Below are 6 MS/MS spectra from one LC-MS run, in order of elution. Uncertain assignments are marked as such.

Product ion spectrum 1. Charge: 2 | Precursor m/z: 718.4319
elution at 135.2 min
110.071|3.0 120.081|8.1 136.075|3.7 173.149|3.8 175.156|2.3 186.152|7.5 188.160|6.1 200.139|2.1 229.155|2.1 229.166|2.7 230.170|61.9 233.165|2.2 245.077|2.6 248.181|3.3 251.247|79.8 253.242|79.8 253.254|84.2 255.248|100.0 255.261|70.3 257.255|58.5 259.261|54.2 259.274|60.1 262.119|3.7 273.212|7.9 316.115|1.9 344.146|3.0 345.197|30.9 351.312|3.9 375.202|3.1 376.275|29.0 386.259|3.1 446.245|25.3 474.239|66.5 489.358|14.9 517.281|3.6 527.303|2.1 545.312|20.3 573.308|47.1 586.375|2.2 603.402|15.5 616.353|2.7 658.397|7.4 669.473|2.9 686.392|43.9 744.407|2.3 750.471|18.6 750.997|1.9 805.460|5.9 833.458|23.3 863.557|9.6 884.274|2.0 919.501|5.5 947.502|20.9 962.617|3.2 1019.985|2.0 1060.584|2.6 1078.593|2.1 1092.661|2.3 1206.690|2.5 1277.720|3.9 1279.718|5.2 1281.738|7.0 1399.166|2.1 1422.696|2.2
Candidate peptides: {"[+229.1629]-DEVLFNIK[+229.1629]": "confident, 99%"}
Theoretical neutral mass: 1434.8488 Da; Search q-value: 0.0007
Fragment assignments:
110.071|3.0(?) 120.081|8.1(Imm-F) 136.075|3.7(?) 173.149|3.8(?) 175.156|2.3(?) 186.152|7.5(?) 188.160|6.1(?) 200.139|2.1(?) 229.155|2.1(?) 229.166|2.7(?) 230.170|61.9(tag ion) 233.165|2.2(?) 245.077|2.6(?) 248.181|3.3(?) 251.247|79.8(?) 253.242|79.8(?) 253.254|84.2(?) 255.248|100.0(?) 255.261|70.3(?) 257.255|58.5(?) 259.261|54.2(?) 259.274|60.1(?) 262.119|3.7(?) 273.212|7.9(?) 316.115|1.9(?) 344.146|3.0(?) 345.197|30.9(b1) 351.312|3.9(?) 375.202|3.1(int(LFN)) 376.275|29.0(y1) 386.259|3.1(?) 446.245|25.3(a2) 474.239|66.5(b2) 489.358|14.9(y2) 517.281|3.6(?) 527.303|2.1(?) 545.312|20.3(a3) 573.308|47.1(b3) 586.375|2.2(y3-NH3) 603.402|15.5(y3) 616.353|2.7(?) 658.397|7.4(a4) 669.473|2.9(?) 686.392|43.9(b4) 744.407|2.3(?) 750.471|18.6(y4) 750.997|1.9(?) 805.460|5.9(a5) 833.458|23.3(b5) 863.557|9.6(y5) 884.274|2.0(?) 919.501|5.5(a6) 947.502|20.9(b6) 962.617|3.2(y6) 1019.985|2.0(?) 1060.584|2.6(b7) 1078.593|2.1(?) 1092.661|2.3(?) 1206.690|2.5(?) 1277.720|3.9(?) 1279.718|5.2(?) 1281.738|7.0(?) 1399.166|2.1(?) 1422.696|2.2(?)

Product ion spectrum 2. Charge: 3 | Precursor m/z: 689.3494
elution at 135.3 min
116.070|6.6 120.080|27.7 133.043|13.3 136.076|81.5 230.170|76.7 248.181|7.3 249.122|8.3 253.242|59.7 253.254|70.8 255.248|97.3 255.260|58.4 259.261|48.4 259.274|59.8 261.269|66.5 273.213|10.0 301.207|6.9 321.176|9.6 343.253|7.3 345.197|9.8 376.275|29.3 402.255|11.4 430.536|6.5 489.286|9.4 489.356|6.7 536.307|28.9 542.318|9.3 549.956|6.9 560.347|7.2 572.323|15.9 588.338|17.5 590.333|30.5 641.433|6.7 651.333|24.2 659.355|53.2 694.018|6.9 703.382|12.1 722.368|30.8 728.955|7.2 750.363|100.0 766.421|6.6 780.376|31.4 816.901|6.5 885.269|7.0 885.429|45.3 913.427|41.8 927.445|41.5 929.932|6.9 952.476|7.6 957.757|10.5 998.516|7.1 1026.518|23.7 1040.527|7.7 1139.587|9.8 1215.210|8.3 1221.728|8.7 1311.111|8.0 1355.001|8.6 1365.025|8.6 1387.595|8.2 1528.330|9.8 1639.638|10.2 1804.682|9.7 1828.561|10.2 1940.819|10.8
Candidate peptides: {"[+229.1629]-ATSTC[+57.0215]YLIFEDC[+57.0215]K[+229.1629]": "confident, 99%"}
Theoretical neutral mass: 2065.0266 Da; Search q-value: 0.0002
Fragment assignments:
116.070|6.6(?) 120.080|27.7(Imm-F) 133.043|13.3(Imm-C(cam)) 136.076|81.5(Imm-Y) 230.170|76.7(tag ion) 248.181|7.3(?) 249.122|8.3(?) 253.242|59.7(?) 253.254|70.8(?) 255.248|97.3(?) 255.260|58.4(?) 259.261|48.4(?) 259.274|59.8(?) 261.269|66.5(?) 273.213|10.0(a1) 301.207|6.9(b1) 321.176|9.6(?) 343.253|7.3(?) 345.197|9.8(?) 376.275|29.3(y1) 402.255|11.4(b2) 430.536|6.5(?) 489.286|9.4(b3) 489.356|6.7(?) 536.307|28.9(y2) 542.318|9.3(?) 549.956|6.9(?) 560.347|7.2(?) 572.323|15.9(b4-H2O) 588.338|17.5(?) 590.333|30.5(b4) 641.433|6.7(?) 651.333|24.2(y3) 659.355|53.2(?) 694.018|6.9(?) 703.382|12.1(?) 722.368|30.8(a5) 728.955|7.2(?) 750.363|100.0(b5) 766.421|6.6(?) 780.376|31.4(y4) 816.901|6.5(?) 885.269|7.0(?) 885.429|45.3(a6) 913.427|41.8(b6) 927.445|41.5(y5) 929.932|6.9(?) 952.476|7.6(?) 957.757|10.5(?) 998.516|7.1(a7) 1026.518|23.7(b7) 1040.527|7.7(y6) 1139.587|9.8(b8) 1215.210|8.3(?) 1221.728|8.7(?) 1311.111|8.0(?) 1355.001|8.6(?) 1365.025|8.6(?) 1387.595|8.2(?) 1528.330|9.8(?) 1639.638|10.2(?) 1804.682|9.7(?) 1828.561|10.2(?) 1940.819|10.8(?)

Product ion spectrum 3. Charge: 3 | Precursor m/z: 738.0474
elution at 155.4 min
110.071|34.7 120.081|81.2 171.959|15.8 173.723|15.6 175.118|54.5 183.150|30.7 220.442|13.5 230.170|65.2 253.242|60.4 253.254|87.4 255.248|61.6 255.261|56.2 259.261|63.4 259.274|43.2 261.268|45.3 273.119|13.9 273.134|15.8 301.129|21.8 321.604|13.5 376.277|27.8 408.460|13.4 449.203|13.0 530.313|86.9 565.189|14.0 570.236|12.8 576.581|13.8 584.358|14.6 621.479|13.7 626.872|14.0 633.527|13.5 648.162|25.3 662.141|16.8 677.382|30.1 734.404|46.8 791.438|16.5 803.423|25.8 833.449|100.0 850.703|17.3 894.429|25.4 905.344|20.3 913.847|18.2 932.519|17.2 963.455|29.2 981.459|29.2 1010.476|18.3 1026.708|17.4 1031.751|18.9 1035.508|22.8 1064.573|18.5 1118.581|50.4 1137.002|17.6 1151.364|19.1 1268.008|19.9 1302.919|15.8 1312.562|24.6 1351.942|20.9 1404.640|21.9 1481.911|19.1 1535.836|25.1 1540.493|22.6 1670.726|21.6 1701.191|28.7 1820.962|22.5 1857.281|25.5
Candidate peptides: {"[+229.1629]-ATQFGC[+57.0215]SIGEVPISFVDR": "confident, 99%"}
Theoretical neutral mass: 2211.1197 Da; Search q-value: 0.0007
Fragment assignments:
110.071|34.7(?) 120.081|81.2(Imm-F) 171.959|15.8(?) 173.723|15.6(?) 175.118|54.5(y1) 183.150|30.7(?) 220.442|13.5(?) 230.170|65.2(tag ion) 253.242|60.4(?) 253.254|87.4(?) 255.248|61.6(?) 255.261|56.2(?) 259.261|63.4(?) 259.274|43.2(?) 261.268|45.3(?) 273.119|13.9(y2-NH3) 273.134|15.8(?) 301.129|21.8(?) 321.604|13.5(?) 376.277|27.8(?) 408.460|13.4(?) 449.203|13.0(int(SFVD)) 530.313|86.9(b3) 565.189|14.0(?) 570.236|12.8(?) 576.581|13.8(?) 584.358|14.6(?) 621.479|13.7(?) 626.872|14.0(?) 633.527|13.5(?) 648.162|25.3(?) 662.141|16.8(?) 677.382|30.1(b4) 734.404|46.8(b5) 791.438|16.5(?) 803.423|25.8(?) 833.449|100.0(y7) 850.703|17.3(?) 894.429|25.4(b6) 905.344|20.3(?) 913.847|18.2(?) 932.519|17.2(y8) 963.455|29.2(b7-H2O) 981.459|29.2(b7) 1010.476|18.3(?) 1026.708|17.4(?) 1031.751|18.9(?) 1035.508|22.8(?) 1064.573|18.5(?) 1118.581|50.4(y10) 1137.002|17.6(?) 1151.364|19.1(?) 1268.008|19.9(?) 1302.919|15.8(?) 1312.562|24.6(?) 1351.942|20.9(?) 1404.640|21.9(?) 1481.911|19.1(?) 1535.836|25.1(?) 1540.493|22.6(?) 1670.726|21.6(?) 1701.191|28.7(?) 1820.962|22.5(?) 1857.281|25.5(?)

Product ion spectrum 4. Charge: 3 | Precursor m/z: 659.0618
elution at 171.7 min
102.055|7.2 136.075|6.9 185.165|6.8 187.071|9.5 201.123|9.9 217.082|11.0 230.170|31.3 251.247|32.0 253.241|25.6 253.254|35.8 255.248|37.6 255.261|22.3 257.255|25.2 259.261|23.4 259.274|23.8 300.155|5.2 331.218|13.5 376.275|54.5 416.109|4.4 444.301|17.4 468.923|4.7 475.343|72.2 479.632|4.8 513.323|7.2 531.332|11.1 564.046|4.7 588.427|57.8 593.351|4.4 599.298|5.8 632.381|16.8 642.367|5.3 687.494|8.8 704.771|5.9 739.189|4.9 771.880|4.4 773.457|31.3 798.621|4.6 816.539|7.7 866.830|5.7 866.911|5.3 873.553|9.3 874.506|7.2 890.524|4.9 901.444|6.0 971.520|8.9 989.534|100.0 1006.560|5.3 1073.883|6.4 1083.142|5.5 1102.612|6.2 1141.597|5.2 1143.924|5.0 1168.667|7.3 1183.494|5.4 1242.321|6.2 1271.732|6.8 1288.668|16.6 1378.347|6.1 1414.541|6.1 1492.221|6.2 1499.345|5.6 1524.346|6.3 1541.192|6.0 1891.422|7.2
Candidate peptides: {"[+229.1629]-TISELTDLGEVIVK[+229.1629]": "confident, 99%"}
Theoretical neutral mass: 1974.1655 Da; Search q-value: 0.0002
Fragment assignments:
102.055|7.2(Imm-E) 136.075|6.9(?) 185.165|6.8(?) 187.071|9.5(int(GE)) 201.123|9.9(int(IS)) 217.082|11.0(int(SE)) 230.170|31.3(tag ion) 251.247|32.0(?) 253.241|25.6(?) 253.254|35.8(?) 255.248|37.6(?) 255.261|22.3(?) 257.255|25.2(?) 259.261|23.4(?) 259.274|23.8(?) 300.155|5.2(int(LGE)) 331.218|13.5(b1) 376.275|54.5(y1) 416.109|4.4(?) 444.301|17.4(b2) 468.923|4.7(?) 475.343|72.2(y2) 479.632|4.8(?) 513.323|7.2(b3-H2O) 531.332|11.1(b3) 564.046|4.7(?) 588.427|57.8(y3) 593.351|4.4(y9-NH3++) 599.298|5.8(?) 632.381|16.8(?) 642.367|5.3(b4-H2O) 687.494|8.8(y4) 704.771|5.9(?) 739.189|4.9(?) 771.880|4.4(?) 773.457|31.3(b5) 798.621|4.6(?) 816.539|7.7(y5) 866.830|5.7(?) 866.911|5.3(?) 873.553|9.3(y6) 874.506|7.2(b6) 890.524|4.9(?) 901.444|6.0(?) 971.520|8.9(b7-H2O) 989.534|100.0(b7) 1006.560|5.3(?) 1073.883|6.4(?) 1083.142|5.5(?) 1102.612|6.2(b8) 1141.597|5.2(?) 1143.924|5.0(?) 1168.667|7.3(?) 1183.494|5.4(?) 1242.321|6.2(?) 1271.732|6.8(?) 1288.668|16.6(b10) 1378.347|6.1(?) 1414.541|6.1(?) 1492.221|6.2(?) 1499.345|5.6(?) 1524.346|6.3(?) 1541.192|6.0(?) 1891.422|7.2(?)

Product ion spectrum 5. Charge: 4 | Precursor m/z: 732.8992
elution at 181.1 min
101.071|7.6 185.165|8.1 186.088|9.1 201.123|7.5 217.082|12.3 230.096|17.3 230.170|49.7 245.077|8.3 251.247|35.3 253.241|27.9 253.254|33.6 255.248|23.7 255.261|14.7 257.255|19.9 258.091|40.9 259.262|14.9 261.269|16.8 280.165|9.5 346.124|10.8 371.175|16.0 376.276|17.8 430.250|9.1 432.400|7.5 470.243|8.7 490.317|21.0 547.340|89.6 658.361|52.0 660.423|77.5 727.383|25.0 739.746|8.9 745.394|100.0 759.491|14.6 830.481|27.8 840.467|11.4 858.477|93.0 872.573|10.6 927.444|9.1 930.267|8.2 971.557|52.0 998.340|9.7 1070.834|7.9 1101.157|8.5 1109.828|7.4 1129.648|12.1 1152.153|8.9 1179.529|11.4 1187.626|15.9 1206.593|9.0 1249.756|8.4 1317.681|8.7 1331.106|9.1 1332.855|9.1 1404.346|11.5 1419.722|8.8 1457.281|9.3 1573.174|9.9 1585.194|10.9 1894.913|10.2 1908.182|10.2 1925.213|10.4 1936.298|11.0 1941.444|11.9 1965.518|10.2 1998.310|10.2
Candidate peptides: {"[+229.1629]-AELDSLLTDEQVANAPC[+57.0215]LVLGNK[+229.1629]": "confident, 99%"}
Theoretical neutral mass: 2927.5680 Da; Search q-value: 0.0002
Fragment assignments:
101.071|7.6(Imm-Q) 185.165|8.1(?) 186.088|9.1(int(AN)) 201.123|7.5(int(SL)) 217.082|12.3(int(TD)) 230.096|17.3(int(PC[+57.0215]-CO)) 230.170|49.7(tag ion) 245.077|8.3(int(DE)) 251.247|35.3(?) 253.241|27.9(?) 253.254|33.6(?) 255.248|23.7(?) 255.261|14.7(?) 257.255|19.9(?) 258.091|40.9(int(PC[+57.0215])) 259.262|14.9(?) 261.269|16.8(?) 280.165|9.5(?) 346.124|10.8(int(TDE)) 371.175|16.0(int(PC[+57.0215]L)) 376.276|17.8(y1) 430.250|9.1(b2) 432.400|7.5(?) 470.243|8.7(int(PC[+57.0215]LV)) 490.317|21.0(y2) 547.340|89.6(y3) 658.361|52.0(b4) 660.423|77.5(y4) 727.383|25.0(b5-H2O) 739.746|8.9(?) 745.394|100.0(b5) 759.491|14.6(y5) 830.481|27.8(a6) 840.467|11.4(b6-H2O) 858.477|93.0(b6) 872.573|10.6(y6) 927.444|9.1(?) 930.267|8.2(?) 971.557|52.0(b7) 998.340|9.7(?) 1070.834|7.9(?) 1101.157|8.5(?) 1109.828|7.4(?) 1129.648|12.1(y8) 1152.153|8.9(?) 1179.529|11.4(?) 1187.626|15.9(b9) 1206.593|9.0(?) 1249.756|8.4(?) 1317.681|8.7(?) 1331.106|9.1(?) 1332.855|9.1(?) 1404.346|11.5(?) 1419.722|8.8(?) 1457.281|9.3(?) 1573.174|9.9(?) 1585.194|10.9(?) 1894.913|10.2(?) 1908.182|10.2(?) 1925.213|10.4(?) 1936.298|11.0(?) 1941.444|11.9(?) 1965.518|10.2(?) 1998.310|10.2(?)

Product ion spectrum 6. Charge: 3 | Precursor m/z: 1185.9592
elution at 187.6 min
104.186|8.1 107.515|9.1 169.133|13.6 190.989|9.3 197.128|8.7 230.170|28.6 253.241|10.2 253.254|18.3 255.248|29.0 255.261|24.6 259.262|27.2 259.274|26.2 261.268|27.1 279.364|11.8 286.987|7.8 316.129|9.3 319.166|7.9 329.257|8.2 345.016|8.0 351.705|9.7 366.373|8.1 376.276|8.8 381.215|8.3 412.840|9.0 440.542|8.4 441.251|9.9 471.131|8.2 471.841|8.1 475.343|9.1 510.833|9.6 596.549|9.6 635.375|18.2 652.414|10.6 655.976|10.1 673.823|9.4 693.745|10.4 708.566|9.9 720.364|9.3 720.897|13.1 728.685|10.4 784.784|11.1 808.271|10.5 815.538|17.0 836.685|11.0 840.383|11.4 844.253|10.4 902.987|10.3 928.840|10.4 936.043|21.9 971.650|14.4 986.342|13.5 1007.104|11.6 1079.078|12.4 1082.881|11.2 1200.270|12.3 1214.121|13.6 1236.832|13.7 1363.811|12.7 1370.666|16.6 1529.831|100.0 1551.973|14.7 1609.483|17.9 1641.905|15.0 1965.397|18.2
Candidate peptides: {"[+229.1629]-IK[+229.1629]DITGGDGVDVVFDPVGGDMFLDC[+57.0215]VK[+229.1629]": "possible, 60%", "anything else": "possible, 40%"}
Fragment assignments:
104.186|8.1(?) 107.515|9.1(?) 169.133|13.6(?) 190.989|9.3(?) 197.128|8.7(?) 230.170|28.6(tag ion) 253.241|10.2(?) 253.254|18.3(?) 255.248|29.0(?) 255.261|24.6(?) 259.262|27.2(?) 259.274|26.2(?) 261.268|27.1(?) 279.364|11.8(?) 286.987|7.8(?) 316.129|9.3(?) 319.166|7.9(?) 329.257|8.2(?) 345.016|8.0(?) 351.705|9.7(?) 366.373|8.1(?) 376.276|8.8(y1) 381.215|8.3(?) 412.840|9.0(?) 440.542|8.4(?) 441.251|9.9(?) 471.131|8.2(?) 471.841|8.1(?) 475.343|9.1(y2) 510.833|9.6(?) 596.549|9.6(?) 635.375|18.2(y3) 652.414|10.6(?) 655.976|10.1(?) 673.823|9.4(?) 693.745|10.4(?) 708.566|9.9(?) 720.364|9.3(?) 720.897|13.1(?) 728.685|10.4(?) 784.784|11.1(?) 808.271|10.5(?) 815.538|17.0(b3) 836.685|11.0(?) 840.383|11.4(?) 844.253|10.4(?) 902.987|10.3(?) 928.840|10.4(?) 936.043|21.9(?) 971.650|14.4(?) 986.342|13.5(?) 1007.104|11.6(?) 1079.078|12.4(?) 1082.881|11.2(?) 1200.270|12.3(?) 1214.121|13.6(?) 1236.832|13.7(?) 1363.811|12.7(?) 1370.666|16.6(y10) 1529.831|100.0(?) 1551.973|14.7(?) 1609.483|17.9(?) 1641.905|15.0(?) 1965.397|18.2(?)

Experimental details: The sample was prepared from Mytilus galloprovincialis. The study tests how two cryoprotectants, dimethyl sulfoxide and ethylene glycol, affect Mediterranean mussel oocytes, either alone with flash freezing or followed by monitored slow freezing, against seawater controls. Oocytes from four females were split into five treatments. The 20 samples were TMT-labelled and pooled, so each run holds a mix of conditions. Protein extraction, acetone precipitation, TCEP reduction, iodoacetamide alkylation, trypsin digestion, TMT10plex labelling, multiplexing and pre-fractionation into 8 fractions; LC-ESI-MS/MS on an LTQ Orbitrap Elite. Conditions of this sample: material: oocytes; multiplexed conditions: seawater control, DMSO 1.5 M, ethylene glycol 1.5 M, each cryoprotectant with flash freezing or monitored slow freezing; fraction: 5. Enzyme: trypsin. Instrument for these spectra: LTQ Orbitrap Elite.